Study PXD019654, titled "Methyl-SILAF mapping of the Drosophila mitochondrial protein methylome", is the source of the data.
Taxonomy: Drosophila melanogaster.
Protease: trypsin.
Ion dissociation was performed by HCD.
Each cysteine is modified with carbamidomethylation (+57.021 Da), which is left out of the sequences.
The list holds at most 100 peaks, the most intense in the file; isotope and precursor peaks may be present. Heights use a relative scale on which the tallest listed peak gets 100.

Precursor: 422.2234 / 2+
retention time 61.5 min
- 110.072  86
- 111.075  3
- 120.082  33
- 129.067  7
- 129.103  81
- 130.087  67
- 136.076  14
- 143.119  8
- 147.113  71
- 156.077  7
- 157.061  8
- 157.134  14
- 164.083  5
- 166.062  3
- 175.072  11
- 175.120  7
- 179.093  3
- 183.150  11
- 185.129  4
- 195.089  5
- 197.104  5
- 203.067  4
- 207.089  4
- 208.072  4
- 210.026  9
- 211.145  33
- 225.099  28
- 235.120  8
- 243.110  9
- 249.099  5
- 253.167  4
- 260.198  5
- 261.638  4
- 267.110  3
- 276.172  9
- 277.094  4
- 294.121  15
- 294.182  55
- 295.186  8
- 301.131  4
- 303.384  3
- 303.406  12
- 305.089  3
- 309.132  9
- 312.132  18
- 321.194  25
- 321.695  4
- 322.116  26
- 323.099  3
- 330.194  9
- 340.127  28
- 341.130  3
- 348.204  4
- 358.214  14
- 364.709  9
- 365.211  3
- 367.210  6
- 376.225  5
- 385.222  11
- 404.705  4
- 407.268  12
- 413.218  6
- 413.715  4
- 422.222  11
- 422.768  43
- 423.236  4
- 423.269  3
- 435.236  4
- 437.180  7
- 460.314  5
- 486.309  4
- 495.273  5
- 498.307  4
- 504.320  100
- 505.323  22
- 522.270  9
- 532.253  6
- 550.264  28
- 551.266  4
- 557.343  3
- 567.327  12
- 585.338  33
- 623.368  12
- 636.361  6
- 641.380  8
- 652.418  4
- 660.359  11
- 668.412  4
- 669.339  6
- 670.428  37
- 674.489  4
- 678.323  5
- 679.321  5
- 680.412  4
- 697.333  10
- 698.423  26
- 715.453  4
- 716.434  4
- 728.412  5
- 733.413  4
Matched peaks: y4 = 504.320, imm(H) = 110.072, y1-18 = 129.103, y1 = 147.113, y1-17 = 130.087, y2 = 294.182, imm(F) = 120.082, PL internal = 211.145, SH internal = 225.099, b5 = 550.264, b3 = 340.127, b3-18 = 322.116, y5^2 = 321.194, y4+i = 505.323, a3 = 312.132, PLF internal = 358.214, y3 = 407.268, PL-28 internal = 183.150, prec^2 = 422.222, a2 = 175.072, b6 = 697.333, a5 = 522.270, y2-18 = 276.172, y6^2 = 364.709, HP internal = 235.120, y5 = 641.380, y2+i = 295.186, b4 = 437.180, a6 = 669.339, prec-18^2 = 413.218, b5-18 = 532.253, SH-28 internal = 197.104, y6 = 728.412, HPLF internal = 495.273, b2 = 203.067, b5+i = 551.266, SHPL internal = 435.236, y5^2+i = 321.695, prec-17^2 = 413.715, y4-18 = 486.309, HPL internal = 348.204, SH-18 internal = 207.089, imm(H)+i = 111.075, b3-17 = 323.099, y6^2+i = 365.211, b3+i = 341.130
Leading candidate: N[Deamidated]SHPLFK, high
Formula: C39H58N10O11
Theoretical neutral mass: 842.4287 Da
Backbone bonds with an ion: 6 of 6
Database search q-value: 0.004
Precursor neutral mass: 842.432 Da
Order not fixed by the main ion series: none